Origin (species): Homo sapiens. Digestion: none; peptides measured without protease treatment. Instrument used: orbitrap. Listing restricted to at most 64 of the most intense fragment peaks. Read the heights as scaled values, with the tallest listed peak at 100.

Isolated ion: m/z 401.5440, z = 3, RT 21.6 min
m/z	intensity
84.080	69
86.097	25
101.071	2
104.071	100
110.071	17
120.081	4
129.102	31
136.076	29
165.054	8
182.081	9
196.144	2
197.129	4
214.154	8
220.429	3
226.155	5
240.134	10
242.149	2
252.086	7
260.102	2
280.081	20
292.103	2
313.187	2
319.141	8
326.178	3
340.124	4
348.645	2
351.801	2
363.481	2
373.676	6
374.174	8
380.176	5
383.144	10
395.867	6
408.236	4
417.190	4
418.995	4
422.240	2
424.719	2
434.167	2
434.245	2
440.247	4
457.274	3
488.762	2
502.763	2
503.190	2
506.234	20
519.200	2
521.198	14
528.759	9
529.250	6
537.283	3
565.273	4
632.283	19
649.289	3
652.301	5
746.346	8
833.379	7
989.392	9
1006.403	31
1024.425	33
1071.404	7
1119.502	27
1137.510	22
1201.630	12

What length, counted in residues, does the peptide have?
It has 10 residues.

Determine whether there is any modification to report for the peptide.
No modifications to list.

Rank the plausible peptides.
KQISPKSDHY
Match confidence: almost certain, 99%

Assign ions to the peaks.
182.081 y1, 319.141 y2, 434.167 y3, 521.198 y4, 649.289 y5, 746.346 y6, 373.676 y6++, 833.379 y7, 417.190 y7++, 457.274 b4, 503.190 y4-H2O, 528.759 y9-H2O++, 529.250 y9-NH3++, 240.134 b2-NH3, 120.081 b2-H2O++, 440.247 b4-NH3, 502.763 b9-NH3++, 395.867 p-NH3+++, 313.187 int SPK, 340.124 int SDH, 565.273 int PKSDH, 84.080 immonium K-NH3, 86.097 immonium L/I, 101.071 immonium Q, 110.071 immonium H, 136.076 immonium Y

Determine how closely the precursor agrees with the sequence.
Theoretical m/z = 401.5437, thus error = +0.9 ppm.

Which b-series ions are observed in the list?
b4.